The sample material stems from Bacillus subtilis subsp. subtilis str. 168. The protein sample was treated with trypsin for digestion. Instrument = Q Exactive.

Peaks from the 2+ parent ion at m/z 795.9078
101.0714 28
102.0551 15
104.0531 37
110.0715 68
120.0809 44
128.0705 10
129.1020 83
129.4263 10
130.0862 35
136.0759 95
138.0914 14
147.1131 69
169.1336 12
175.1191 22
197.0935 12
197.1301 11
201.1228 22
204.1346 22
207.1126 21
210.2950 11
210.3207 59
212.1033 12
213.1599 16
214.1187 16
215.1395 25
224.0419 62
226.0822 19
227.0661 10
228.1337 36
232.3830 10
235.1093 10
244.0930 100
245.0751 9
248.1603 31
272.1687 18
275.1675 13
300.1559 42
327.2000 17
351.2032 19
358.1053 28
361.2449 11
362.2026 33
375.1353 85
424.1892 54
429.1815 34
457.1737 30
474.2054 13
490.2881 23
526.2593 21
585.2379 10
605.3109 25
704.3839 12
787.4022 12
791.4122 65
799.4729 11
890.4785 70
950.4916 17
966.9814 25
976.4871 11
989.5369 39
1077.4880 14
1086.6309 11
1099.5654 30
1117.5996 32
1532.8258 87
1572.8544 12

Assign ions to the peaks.
| m/z | ion |
|---|---|
| 147.1131 | y1 +K |
| 248.1603 | y2 +T |
| 361.2449 | y3 +L |
| 490.2881 | y4 +E |
| 605.3109 | y5 +D |
| 704.3839 | y6 +V |
| 791.4122 | y7 +S |
| 890.4785 | y8 +V |
| 989.5369 | y9 +V |
| 1117.5996 | y10 +Q |
| 244.0930 | b2 +QD |
| 375.1353 | b3 +M |
| 474.2054 | b4 +V |
| 129.1020 | y1-H2O |
| 130.0862 | y1-NH3 |
| 226.0822 | b2-H2O |
| 227.0661 | b2-NH3 |
| 358.1053 | b3-NH3 |
| 457.1737 | b4-NH3 |
| 585.2379 | b5-NH3 |
| 101.0714 | a1 |
| 787.4022 | precursor-NH3 2+ |
| 327.2000 | VQV internal |
| 102.0551 | immonium E |
| 104.0531 | immonium M |

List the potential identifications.
QDMVQVVSVDELTK (confidence 99%)

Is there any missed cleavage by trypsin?
None.

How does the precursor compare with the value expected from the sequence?
Error +2.5 ppm vs. calculated m/z 795.9058.

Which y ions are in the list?
y1, y2, y3, y4, y5, y6, y7, y8, y9 and y10.

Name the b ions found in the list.
b2, b3 and b4.